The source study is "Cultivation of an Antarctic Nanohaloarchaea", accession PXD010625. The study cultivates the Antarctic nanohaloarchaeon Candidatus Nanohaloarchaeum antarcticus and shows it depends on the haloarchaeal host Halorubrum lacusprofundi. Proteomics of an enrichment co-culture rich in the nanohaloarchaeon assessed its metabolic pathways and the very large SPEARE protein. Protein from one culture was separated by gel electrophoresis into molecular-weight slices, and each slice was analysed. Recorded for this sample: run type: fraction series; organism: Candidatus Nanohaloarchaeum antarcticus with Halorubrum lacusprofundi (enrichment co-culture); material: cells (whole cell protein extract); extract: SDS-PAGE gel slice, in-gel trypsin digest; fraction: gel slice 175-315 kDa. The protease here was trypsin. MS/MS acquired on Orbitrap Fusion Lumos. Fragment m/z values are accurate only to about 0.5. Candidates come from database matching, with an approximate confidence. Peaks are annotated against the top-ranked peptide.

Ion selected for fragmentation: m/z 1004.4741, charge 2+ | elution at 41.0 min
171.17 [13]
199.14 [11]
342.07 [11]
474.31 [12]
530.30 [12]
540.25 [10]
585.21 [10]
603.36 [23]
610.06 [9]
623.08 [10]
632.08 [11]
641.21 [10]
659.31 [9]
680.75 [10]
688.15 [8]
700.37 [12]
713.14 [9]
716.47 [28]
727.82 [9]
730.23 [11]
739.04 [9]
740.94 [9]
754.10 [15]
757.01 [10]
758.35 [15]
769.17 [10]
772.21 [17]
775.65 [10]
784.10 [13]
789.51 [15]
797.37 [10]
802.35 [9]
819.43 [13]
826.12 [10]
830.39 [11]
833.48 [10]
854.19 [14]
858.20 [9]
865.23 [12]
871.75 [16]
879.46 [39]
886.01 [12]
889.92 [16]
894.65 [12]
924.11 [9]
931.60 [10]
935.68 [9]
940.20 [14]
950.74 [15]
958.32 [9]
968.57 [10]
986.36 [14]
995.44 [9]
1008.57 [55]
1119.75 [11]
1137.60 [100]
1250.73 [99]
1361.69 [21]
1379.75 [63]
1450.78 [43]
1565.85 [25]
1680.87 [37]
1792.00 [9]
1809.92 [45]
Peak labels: [(1137.60, "y(9)"), (1250.73, "y(10)"), (1379.75, "y(11)"), (1008.57, "y(8)"), (1809.92, "y(15)"), (1450.78, "y(12)"), (879.46, "y(7)"), (1680.87, "y(14)"), (716.47, "y(6)"), (1565.85, "y(13)"), (603.36, "y(5)"), (1361.69, "y(11)-H2O"), (758.35, "b(7)"), (171.17, "a(2)"), (530.30, "a(5)"), (474.31, "y(4)"), (199.14, "b(2)"), (540.25, "b(5)-H2O"), (995.44, "precursor-H2O²⁺")]
Putative peptide: VVEDDAELEEYIEEAVR (prob. 99%)
Formula: C86H134N20O35; Calculated monoisotopic mass: 2006.9320 Da; Share of listed intensity explained: 57%; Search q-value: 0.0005; Observed mass: 2006.934 Da